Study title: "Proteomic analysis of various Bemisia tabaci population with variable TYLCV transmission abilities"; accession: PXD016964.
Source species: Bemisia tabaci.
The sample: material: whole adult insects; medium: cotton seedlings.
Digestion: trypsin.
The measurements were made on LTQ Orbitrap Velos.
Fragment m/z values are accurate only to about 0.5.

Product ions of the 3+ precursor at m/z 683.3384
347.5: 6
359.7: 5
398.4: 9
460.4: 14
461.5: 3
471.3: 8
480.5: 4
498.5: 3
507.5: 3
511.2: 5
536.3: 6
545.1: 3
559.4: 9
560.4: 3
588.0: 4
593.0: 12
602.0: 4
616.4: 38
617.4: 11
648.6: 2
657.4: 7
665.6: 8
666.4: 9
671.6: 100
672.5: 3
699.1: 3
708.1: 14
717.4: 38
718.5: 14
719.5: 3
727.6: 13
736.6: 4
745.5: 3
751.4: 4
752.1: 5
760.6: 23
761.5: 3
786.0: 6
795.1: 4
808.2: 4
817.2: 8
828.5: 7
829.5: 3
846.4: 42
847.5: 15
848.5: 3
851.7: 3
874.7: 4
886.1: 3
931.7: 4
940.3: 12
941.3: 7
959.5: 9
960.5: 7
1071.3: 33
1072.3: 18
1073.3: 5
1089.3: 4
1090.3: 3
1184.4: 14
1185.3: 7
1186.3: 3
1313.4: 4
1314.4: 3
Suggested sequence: EGNDLYHEMIETGVISLK
Match confidence: 0.99
Lower-ranked matches: none found
PTMs: none
Mass error: +0.1 ppm
Share of listed intensity explained: 57%
Source protein: ATP synthase subunit beta (BEMITA_LOCUS2140, A0A9P0A2J4)
Species: Bemisia tabaci
Assigned peaks: 460.4 = y4, 461.5 = y4 isotope, 511.2 = b5-18, 559.4 = y5, 560.4 = y5 isotope, 593.0 = b10-18(2+), 616.4 = y6, 617.4 = y6 isotope, 666.4 = b11(2+), 708.1 = b12-18(2+) or b12-17(2+), 717.4 = y7, 718.5 = y7 isotope, 745.5 = b13(2+), 760.6 = y13(2+), 828.5 = y8-18, 846.4 = y8, 847.5 = y8 isotope, 940.3 = b8-18, 959.5 = y9, 960.5 = y9 isotope, 1071.3 = b9-18, 1072.3 = b9-18 isotope, 1089.3 = b9, 1090.3 = b9 isotope, 1184.4 = b10-18, 1185.3 = b10-18 isotope